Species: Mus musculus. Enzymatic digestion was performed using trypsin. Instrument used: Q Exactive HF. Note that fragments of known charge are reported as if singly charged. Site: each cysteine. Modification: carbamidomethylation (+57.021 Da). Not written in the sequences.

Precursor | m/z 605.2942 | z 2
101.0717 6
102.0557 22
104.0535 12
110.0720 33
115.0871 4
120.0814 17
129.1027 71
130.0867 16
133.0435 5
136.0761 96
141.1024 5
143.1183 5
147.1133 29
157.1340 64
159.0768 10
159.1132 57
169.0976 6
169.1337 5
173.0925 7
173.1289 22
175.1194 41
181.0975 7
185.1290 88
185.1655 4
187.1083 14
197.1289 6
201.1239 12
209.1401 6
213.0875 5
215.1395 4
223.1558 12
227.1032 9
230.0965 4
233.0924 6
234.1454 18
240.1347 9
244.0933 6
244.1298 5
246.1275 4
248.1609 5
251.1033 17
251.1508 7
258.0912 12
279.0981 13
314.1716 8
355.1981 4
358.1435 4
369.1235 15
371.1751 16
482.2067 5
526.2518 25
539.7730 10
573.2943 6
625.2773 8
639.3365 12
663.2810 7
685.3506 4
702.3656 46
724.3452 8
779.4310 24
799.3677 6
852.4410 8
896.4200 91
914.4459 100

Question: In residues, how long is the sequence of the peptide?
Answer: 10 residues.

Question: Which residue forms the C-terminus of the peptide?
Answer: It is lysine (K).

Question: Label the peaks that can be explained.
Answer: 147.11 (y1), 234.15 (y2), 526.25 (y4), 639.34 (y5), 799.37 (y6), 896.42 (y7), 185.13 (b2), 314.17 (b3), 129.10 (y1-H2O), 130.09 (y1-NH3), 157.13 (a2), 371.18 (internal PCI), 663.28 (internal PCIYE), 102.06 (imm(E)), 133.04 (imm(C(cam))), 136.08 (imm(Y))

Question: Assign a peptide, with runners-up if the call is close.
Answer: LAEPCIYESK
Confidence: very strong

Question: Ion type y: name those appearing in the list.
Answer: y1, y2, y4, y5, y6 and y7.

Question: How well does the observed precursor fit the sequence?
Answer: That is an error of -0.7 ppm, since the calculated m/z is 605.2946.